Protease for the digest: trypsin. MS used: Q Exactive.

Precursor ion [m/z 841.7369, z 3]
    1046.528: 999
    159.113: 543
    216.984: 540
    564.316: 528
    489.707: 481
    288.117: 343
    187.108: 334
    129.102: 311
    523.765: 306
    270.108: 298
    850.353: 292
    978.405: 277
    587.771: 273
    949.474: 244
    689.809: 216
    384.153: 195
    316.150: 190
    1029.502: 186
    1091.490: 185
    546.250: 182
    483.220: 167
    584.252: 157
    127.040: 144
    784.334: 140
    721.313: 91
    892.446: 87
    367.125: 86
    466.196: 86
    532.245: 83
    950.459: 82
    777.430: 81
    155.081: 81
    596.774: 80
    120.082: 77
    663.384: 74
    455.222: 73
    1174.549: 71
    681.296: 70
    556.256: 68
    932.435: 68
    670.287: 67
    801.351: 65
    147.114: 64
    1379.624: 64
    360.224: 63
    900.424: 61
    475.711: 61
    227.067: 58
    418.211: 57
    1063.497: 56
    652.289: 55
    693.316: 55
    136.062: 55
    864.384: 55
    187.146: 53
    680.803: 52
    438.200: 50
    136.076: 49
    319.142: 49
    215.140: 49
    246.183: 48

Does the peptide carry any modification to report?
None.

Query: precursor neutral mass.
It comes to 2522.189 Da, via (m/z − 1.00728) × 3.

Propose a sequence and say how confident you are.
SVEMHHEQLTEGVPGDNVGFNVK
Est. probability: 0.99

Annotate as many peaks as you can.
1046.528 y10; 159.113 a2; 564.316 y5; 489.707 b8^2; 288.117 int TEG; 187.108 b2; 129.102 y1-H2O; 523.765 y10^2; 270.108 int PGD; 850.353 b7; 978.405 b8; 587.771 b10-H2O^2; 949.474 y9; 689.809 b12^2; 384.153 int PGDN; 316.150 b3; 1029.502 y10-NH3; 1091.490 b9; 546.250 b9^2; 483.220 int PGDNV; 584.252 b5; 721.313 b6; 892.446 y8; 777.430 y7; 155.081 int PG; 596.774 b10^2; 120.082 F immonium; 663.384 y6; 1174.549 b10-H2O; 681.296 b12-NH3^2; 556.256 a5; 932.435 y9-NH3; 147.114 y1; 360.224 y3; 418.211 int NVGF; 1063.497 a9; 652.289 b11-H2O^2; 693.316 a6; 187.146 int LT-CO; 680.803 b12-H2O^2; 319.142 int GFN; 215.140 int LT; 246.183 y2

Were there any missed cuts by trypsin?
No, none.

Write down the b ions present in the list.
b2, b3, b5, b6, b7, b8, b9, b10 and b12.

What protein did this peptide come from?
Elongation factor 1-alpha (AA0117_g7114, A0A177DU31, Alternaria alternata), residues 288 to 310; the same sequence is also encoded elsewhere (other genes: 7).